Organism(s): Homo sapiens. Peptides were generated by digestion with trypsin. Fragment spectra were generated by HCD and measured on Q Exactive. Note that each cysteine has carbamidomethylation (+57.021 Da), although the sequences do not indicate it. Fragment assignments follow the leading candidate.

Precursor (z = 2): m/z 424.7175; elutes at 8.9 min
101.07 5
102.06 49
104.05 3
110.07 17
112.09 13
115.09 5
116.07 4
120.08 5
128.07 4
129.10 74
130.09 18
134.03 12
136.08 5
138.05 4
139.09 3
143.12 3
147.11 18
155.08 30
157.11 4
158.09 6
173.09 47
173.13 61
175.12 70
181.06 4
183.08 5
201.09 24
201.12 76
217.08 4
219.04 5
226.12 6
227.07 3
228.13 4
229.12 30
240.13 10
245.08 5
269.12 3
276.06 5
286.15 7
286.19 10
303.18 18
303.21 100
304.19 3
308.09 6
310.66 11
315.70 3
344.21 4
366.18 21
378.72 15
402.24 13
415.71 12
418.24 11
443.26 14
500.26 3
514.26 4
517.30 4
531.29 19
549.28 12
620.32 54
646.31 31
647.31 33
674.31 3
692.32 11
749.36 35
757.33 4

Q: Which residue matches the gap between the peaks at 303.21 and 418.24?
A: The gap comes to 115.03. The residue that fits is asparagine (N) with deamidation, residue mass 115.03.

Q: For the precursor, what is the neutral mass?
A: In daltons, 847.420, from (m/z − 1.00728) × 2.

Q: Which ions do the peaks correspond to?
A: 175.12 is y(1), 303.21 is y(2), 418.24 is y(3), 549.28 is y(4), 620.32 is y(5), 310.66 is y(5)++, 749.36 is y(6), 229.12 is b(2), 157.11 is y(1)-H2O, 158.09 is y(1)-NH3, 286.19 is y(2)-NH3, 366.18 is y(6)-H2O++, 201.12 is a(2), 415.71 is parent-H2O++, 173.09 is int EA-CO, 183.08 is int EA-H2O, 201.09 is int EA, 102.06 is imm(E), 104.05 is imm(M), 112.09 is imm(R-NH3)

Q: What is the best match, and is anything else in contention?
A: VEAMN(+0.98)KR
Certainty: high